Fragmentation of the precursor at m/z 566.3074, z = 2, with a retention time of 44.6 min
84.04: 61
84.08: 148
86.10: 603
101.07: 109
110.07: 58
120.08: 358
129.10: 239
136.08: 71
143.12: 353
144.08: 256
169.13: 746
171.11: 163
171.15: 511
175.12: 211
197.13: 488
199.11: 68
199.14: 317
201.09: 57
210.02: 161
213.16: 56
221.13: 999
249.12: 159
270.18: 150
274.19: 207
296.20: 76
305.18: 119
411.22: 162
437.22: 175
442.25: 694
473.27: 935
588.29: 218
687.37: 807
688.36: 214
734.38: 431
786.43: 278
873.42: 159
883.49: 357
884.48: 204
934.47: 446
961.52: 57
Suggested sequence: TFPVVDPATGK, probability 99%
Modifications: none
Chemical formula: C52H82N12O16
Share of listed intensity explained: 64%
Cleavages seen: 6 of 10
Protein match: Succinate-semialdehyde dehydrogenase (NADP+) (RAM_40480, A0A9R0P572)
Order taken from the database: T1-F2, P7-A8, T9-K11
Fragment annotation:
y3	305.18
y5	473.27
y6	588.29
y7	687.37
y8	786.43
y9	883.49
y9(2+)	442.25
b2	249.12
y1-18	129.10
a2	221.13
PV-28 internal	169.13
VV-28 internal	171.15
PV internal	197.13
VV internal	199.14
PVV internal	296.20
PVVD internal	411.22
Imm-K-17	84.08
Imm-F	120.08

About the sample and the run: The sample comes from Amycolatopsis mediterranei S699. Sample details: material: cells. The peptides come from proteins digested with trypsin. The instrument in this experiment was Q Exactive.